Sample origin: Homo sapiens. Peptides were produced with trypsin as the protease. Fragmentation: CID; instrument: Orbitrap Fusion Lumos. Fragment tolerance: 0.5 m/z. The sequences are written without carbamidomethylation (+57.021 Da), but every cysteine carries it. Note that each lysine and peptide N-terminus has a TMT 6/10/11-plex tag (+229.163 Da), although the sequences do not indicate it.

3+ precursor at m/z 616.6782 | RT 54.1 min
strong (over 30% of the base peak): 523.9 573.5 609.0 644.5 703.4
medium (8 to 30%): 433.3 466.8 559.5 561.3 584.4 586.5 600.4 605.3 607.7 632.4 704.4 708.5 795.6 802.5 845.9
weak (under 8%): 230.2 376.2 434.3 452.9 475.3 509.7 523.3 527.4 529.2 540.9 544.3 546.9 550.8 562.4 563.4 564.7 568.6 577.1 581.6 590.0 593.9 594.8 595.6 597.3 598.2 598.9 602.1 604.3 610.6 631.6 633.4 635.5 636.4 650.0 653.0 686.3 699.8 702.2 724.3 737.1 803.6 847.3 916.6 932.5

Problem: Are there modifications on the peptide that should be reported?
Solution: None.

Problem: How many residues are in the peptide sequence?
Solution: Number of residues: 13.

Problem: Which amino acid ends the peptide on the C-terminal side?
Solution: Lysine [K].

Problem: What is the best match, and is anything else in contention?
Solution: MISYAHNVAAQGK
Match confidence: near certain
Lower-ranked matches: n/a

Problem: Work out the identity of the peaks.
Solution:
- 376.2: y1
- 433.3: y2
- 434.3: y2 iso1
- 466.8: b6^2
- 523.9: b7^2
- 527.4: y8^2
- 561.3: y3 or b3
- 573.5: b8^2
- 609.0: b9^2
- 632.4: y4
- 633.4: y4 iso1
- 644.5: y10^2 or b10^2
- 703.4: y5
- 704.4: y5 iso1
- 708.5: b11^2
- 802.5: y6
- 803.6: y6 iso1
- 916.6: y7
- 932.5: b6

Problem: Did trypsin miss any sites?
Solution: It has none.

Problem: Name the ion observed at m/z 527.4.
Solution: For m/z 527.4, the assignment is y8^2: the last 8 residues (HNVAAQGK), charge 2+.